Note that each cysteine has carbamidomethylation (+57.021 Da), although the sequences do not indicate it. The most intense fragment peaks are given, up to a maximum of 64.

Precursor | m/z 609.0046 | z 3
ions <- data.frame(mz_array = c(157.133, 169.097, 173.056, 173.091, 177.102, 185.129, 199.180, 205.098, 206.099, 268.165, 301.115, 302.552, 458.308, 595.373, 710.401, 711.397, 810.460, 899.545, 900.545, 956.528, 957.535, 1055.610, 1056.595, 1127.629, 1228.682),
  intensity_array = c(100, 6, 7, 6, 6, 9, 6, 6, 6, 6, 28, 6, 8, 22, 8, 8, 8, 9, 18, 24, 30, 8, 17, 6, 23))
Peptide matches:
- AIGDQLTAVFVDHGLLR (prob. 0.90)
Modifications: none
Formula: C82H133N23O24
Share of listed intensity explained: 57%
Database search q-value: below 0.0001
Order not fixed by the main ion series: A1-I2, G3-A8, F10-V11, G14-R17
Identified fragments: 458.31 (y4); 595.37 (y5); 710.40 (y6); 956.53 (y8); 1055.61 (y9); 185.13 (b2); 157.13 (a2); 173.06 (int. GD); 173.09 (int. TA); 301.12 (int. GDQ)

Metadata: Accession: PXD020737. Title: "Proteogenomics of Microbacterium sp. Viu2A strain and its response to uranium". The sample was sourced from Microbacterium sp. Experimental condition: strain: Viu2A. Digestion of the proteins employed trypsin. Data were collected on Q Exactive HF.